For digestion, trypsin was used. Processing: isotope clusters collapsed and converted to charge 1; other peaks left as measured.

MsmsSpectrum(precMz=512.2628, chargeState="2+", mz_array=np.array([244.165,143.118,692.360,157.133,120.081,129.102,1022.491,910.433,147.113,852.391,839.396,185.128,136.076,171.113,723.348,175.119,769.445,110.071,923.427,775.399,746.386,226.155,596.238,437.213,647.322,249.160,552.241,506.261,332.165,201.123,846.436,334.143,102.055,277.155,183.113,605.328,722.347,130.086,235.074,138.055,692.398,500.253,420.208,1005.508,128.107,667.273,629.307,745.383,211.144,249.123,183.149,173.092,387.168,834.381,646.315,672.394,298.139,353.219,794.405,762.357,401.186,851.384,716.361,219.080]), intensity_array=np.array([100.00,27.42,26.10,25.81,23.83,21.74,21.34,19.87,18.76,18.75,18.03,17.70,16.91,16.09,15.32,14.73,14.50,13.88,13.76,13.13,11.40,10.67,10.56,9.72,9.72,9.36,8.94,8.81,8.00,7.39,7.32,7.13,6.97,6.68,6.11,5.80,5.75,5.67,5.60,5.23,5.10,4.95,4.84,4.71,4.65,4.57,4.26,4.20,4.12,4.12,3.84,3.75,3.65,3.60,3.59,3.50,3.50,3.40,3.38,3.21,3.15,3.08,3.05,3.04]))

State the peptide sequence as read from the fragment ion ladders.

Given a precursor m/z of 512.2628 and a charge of 2+, the neutral mass equals 1022.511 Da.

With water plus a proton (19.018) as the starting point, the y ladder from the C-terminus reads:
y1 147.113: +128.095 = K
y2 244.165: +97.052 = P
y4 506.261: +262.096 = a gap, perhaps D + F, or M + M
y5 605.328: +99.067 = V
y6 692.360: +87.032 = S
y7 839.396: +147.036 = M(+15.99)
y8 910.433: +71.037 = A
Subtracting the last y ion from MH+: 113.09 = L/I

b series, N-terminal end first, starting from the mass of a proton (1.007):
b2 185.128: +184.121 = a gap, perhaps A + L/I
b3 332.165: +147.037 = M(+15.99)

These singly charged ions give only part of the sequence: LAM(ox)SV[262.096]PK. L = Leu or Ile.

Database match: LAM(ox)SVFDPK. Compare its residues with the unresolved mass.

Gap 262.096 -> FD (262.095)
Whole peptide: calculated 1022.511 Da, measured 1022.511.

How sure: 99%
Peak labels: 120.081 = immonium F, 129.102 = y1-H2O, 130.086 = y1-NH3, 147.113 = y1, 157.133 = a2, 185.128 = b2, 219.080 = int AM(ox), 226.155 = y2-H2O, 235.074 = int M(ox)S, 244.165 = y2, 332.165 = b3, 334.143 = int M(ox)SV, 401.186 = b4-H2O, 500.253 = b5-H2O, 506.261 = y4, 605.328 = y5, 647.322 = b6-H2O, 692.360 = y6, 716.361 = b7-CH4SO, 775.399 = y7-CH4SO, 839.396 = y7, 846.436 = y8-CH4SO, 910.433 = y8